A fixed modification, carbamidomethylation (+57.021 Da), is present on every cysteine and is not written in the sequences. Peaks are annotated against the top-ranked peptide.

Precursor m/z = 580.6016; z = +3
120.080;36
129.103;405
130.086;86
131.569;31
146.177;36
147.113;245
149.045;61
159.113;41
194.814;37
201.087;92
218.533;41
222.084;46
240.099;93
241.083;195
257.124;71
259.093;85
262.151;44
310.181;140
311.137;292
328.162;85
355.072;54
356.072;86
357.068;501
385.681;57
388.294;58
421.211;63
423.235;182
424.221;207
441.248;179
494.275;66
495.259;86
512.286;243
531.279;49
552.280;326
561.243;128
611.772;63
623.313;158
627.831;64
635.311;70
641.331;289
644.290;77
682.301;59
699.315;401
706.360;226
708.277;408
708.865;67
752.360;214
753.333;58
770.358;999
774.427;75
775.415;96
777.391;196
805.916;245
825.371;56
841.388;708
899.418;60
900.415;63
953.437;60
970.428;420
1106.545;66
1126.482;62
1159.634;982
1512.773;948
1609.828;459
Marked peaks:
147.11 y1
310.18 y2
552.28 y4
699.32 y5
385.68 y6++
841.39 y7
970.43 y8
257.12 b2
328.16 b3
441.25 b4
512.29 b5
641.33 b6
770.36 b7
899.42 b8
129.10 y1-H2O
130.09 y1-NH3
421.21 y3-NH3
777.39 y7-CH4SO
240.10 b2-NH3
311.14 b3-NH3
423.24 b4-H2O
424.22 b4-NH3
494.28 b5-H2O
495.26 b5-NH3
623.31 b6-H2O
752.36 b7-H2O
753.33 b7-NH3
953.44 b9-NH3
201.09 int(AE)
241.08 int(EE-H2O)
259.09 int(EE)
900.42 b8 iso1
Peptide: QQALAEEEAAM(ox)NQYK (99%)
Modified residues: oxidation on M11 | Monoisotopic mass: 1738.7832 Da | Precursor mass error: -0.1 ppm | Observed mass: 1738.783 Da | Residues whose order the peaks leave open: N12-Q13

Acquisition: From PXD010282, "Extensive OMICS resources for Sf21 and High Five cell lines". Organisms in this study: Spodoptera frugiperda and Trichoplusia ni. Sample details: strain: High Five; material: cells; extract: tryptic peptides, high pH reversed-phase prefractionated; method: MaxQuant Andromeda peak list, HCD FTMS. Enzyme: trypsin. Fragments with a clear isotope pattern were recalculated as singly charged ions.